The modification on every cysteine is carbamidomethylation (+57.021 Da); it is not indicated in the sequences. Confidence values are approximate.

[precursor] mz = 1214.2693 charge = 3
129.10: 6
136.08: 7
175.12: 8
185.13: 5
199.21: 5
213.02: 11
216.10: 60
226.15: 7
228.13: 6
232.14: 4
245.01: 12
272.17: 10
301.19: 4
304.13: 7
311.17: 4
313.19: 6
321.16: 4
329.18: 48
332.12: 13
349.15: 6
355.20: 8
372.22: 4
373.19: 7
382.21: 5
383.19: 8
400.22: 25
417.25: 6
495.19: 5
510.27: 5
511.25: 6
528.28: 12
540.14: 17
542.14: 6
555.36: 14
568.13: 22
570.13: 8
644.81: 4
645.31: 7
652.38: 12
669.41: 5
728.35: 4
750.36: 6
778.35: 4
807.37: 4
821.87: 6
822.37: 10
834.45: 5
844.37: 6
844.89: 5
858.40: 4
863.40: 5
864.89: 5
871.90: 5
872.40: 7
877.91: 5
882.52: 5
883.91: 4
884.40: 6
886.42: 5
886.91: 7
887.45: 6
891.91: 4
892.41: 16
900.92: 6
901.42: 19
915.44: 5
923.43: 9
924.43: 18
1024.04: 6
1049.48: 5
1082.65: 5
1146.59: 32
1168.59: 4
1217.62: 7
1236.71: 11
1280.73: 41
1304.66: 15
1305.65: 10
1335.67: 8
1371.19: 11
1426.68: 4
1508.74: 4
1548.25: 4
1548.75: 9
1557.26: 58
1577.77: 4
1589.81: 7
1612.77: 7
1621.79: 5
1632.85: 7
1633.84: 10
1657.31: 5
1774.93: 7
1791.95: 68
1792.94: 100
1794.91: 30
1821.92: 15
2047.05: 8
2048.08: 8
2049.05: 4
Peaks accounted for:
ion	m/z
y(1)+ +R	175.12
y(2)+ +P	272.17
y(7)+	834.45
y(10)+ +PSQ	1146.59
y(11)+ +A	1217.62
y(12)+ +S	1304.66
y(15)+ +SSV	1577.77
y(17)+ +PF	1821.92
y(19)+ +PK	2047.05
y(19)++	1024.04
y(22)++ +STT	1168.59
y(25)++ +GNY	1335.67
y(26)++ +A	1371.19
y(28)++ +FQ	1508.74
y(29)++ +P	1557.26
b(2)+ +TN	216.10
b(3)+ +L	329.18
b(4)+ +A	400.22
b(5)+ +Q	528.28
y(27)-NH3++	1426.68
y(29)-H2O++	1548.25
y(29)-NH3++	1548.75
y(30)-NH3++	1612.77
b(3)-H2O+	311.17
b(4)-H2O+	382.21
b(4)-NH3+	383.19
b(5)-H2O+	510.27
b(5)-NH3+	511.25
a(3)+	301.19
a(4)+	372.22
int. LAQ	313.19
int. SFN	349.15
int. VSAP	355.20
int. QPF	373.19
immonium Y	136.08
Peptide: TNLAQPFQAGNYSTTPKPFSSVSAPSQSFNTLPR (99%)
Modified residues: none
Formula: C162H246N44O52
Monoisotopic mass: 3639.7958 Da
Mass error: -2.7 ppm
Bonds covered: 17 of 33
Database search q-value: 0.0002
Source protein: LIM zinc-binding domain-containing protein (GEV33_005119, A0A8J6LFU2)
Species: Tenebrio molitor
Observed mass: 3639.786 Da
Residues the ladder does not order: T1-N2, F7-Q8, G10-Y12, S13-T15, P16-K17, P18-F19, S20-V22, P25-Q27, S28-L32

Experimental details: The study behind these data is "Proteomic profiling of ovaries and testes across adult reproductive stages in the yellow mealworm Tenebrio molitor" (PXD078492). Sample origin: Tenebrio molitor. Sample conditions: material: ovary; time: 1 days post-eclosion. Enzymatic digestion was performed using trypsin. Acquisition details: instrument Q Exactive HF, fragmentation HCD.